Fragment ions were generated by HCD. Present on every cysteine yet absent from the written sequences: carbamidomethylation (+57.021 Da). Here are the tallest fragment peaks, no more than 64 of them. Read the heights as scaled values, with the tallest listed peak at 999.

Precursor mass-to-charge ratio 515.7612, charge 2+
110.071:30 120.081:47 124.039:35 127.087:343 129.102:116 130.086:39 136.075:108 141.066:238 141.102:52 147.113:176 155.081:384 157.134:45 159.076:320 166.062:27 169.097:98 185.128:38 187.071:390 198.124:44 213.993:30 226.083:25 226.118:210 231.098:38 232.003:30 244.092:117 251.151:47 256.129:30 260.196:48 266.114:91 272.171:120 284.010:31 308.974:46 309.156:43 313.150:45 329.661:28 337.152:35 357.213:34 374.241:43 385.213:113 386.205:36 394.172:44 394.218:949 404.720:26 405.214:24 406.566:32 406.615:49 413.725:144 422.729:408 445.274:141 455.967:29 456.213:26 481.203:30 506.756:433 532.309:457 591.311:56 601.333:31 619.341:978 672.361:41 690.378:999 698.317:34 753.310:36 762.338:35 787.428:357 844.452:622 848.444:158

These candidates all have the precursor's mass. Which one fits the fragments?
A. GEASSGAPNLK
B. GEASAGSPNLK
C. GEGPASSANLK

The answer is C.

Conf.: 99%
Marked peaks: 690.38: y7, 619.34: y6, 394.22: y8^2, 844.45: y9, 532.31: y5, 506.76: parent-H2O^2, 422.73: y9^2, 187.07: b2, 155.08: internal GP, 787.43: y8, 127.09: internal GP-CO, 159.08: a2, 226.12: internal GPA, 147.11: y1, 413.73: y9-H2O^2, 445.27: y4, 244.09: b3, 129.10: y1-H2O, 385.21: y8-H2O^2, 169.10: internal PA, 141.10: internal PA-CO, 260.20: y2, 313.15: internal GPAS, 394.17: b5-H2O, 374.24: y3, 672.36: y7-H2O, 130.09: y1-NH3, 386.21: internal SANL, 753.31: b9-H2O, 357.21: y3-NH3, 601.33: y6-H2O, 256.13: internal PAS, 481.20: b6-H2O, 226.08: b3-H2O